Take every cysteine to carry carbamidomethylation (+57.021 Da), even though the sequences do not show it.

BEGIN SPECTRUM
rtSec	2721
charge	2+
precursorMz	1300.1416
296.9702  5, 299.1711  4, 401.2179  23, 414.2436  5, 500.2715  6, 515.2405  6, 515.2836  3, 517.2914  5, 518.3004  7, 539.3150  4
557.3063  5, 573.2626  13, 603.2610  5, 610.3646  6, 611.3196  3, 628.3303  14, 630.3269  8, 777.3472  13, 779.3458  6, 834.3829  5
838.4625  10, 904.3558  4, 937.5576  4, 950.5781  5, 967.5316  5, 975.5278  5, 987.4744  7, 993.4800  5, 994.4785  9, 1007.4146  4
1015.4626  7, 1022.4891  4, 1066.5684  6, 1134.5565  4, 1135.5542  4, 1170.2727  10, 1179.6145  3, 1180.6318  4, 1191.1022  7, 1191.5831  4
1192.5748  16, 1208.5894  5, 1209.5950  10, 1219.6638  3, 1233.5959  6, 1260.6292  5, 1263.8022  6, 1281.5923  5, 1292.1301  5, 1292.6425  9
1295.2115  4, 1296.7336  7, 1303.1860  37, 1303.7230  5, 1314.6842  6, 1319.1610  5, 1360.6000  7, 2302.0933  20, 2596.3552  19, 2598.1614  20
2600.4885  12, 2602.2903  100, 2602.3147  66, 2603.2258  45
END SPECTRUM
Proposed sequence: ALLDSQPLQVEDVALETGFGDPER (probable)
Monoisotopic mass: 2598.2813 Da; Precursor error: -4.9 ppm; Cleavages seen: 8 of 23; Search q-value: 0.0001; Protein match: AraC-family transcriptional regulator (CCNA_03054, A0A0H3CC52); Location: 267-290; Organism: Caulobacter vibrioides; Order not shown by the fragments: A1-L3, D4-S5, P7-L8, Q9-V13, A14-T17, G18-F19, G20-D21, P22-R24
Fragment matches:
y3 +PER	401.2179
y5 +GD	573.2626
y7 +GF	777.3472
y11	1191.5831
y21	2302.0933
b5	500.2715
b6 +Q	628.3303
b8 +PL	838.4625
b12-NH3	1292.6425

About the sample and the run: Taxonomy: Caulobacter vibrioides NA1000. The sample: strain: NA1000; material: whole cells. Protease used: trypsin. Measured on timsTOF Pro.